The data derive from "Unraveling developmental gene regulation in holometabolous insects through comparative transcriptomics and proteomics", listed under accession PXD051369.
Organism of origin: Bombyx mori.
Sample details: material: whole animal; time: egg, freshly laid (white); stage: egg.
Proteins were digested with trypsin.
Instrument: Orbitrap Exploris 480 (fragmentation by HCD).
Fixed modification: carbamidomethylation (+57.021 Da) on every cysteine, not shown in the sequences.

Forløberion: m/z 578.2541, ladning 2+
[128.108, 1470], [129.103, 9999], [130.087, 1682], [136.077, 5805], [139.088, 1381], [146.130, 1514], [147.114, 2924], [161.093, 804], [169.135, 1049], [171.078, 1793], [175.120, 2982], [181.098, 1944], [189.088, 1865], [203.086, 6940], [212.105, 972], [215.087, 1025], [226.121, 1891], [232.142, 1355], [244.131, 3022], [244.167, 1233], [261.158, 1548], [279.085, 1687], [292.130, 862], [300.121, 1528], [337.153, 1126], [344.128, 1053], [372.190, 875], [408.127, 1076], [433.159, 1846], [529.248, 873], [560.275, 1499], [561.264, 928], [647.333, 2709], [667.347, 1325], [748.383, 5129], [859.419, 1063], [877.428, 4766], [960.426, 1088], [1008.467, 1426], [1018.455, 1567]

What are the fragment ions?
| m/z | ion |
|---|---|
| 175.120 | y1 |
| 215.087 | b2-CH4SO |
| 279.085 | b2 |
| 344.128 | b3-CH4SO |
| 408.127 | b3 |
| 647.333 | y6 |
| 748.383 | y7 |
| 859.419 | y8-H2O |
| 877.428 | y8 |
| 1008.467 | y9 |

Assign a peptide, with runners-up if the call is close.
M(ox)METGMNVAR (90%) / MM(ox)ETGMNVAR (5%)
The site of the modification is ambiguous.

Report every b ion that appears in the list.
b2 and b3.

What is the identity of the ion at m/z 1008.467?
m/z 1008.467 is due to y9, that is, the last 9 residues (METGMNVAR), charge 1+.

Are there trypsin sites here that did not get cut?
None present.

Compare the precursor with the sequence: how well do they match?
Calculated m/z 578.2514 implies an error of +4.7 ppm.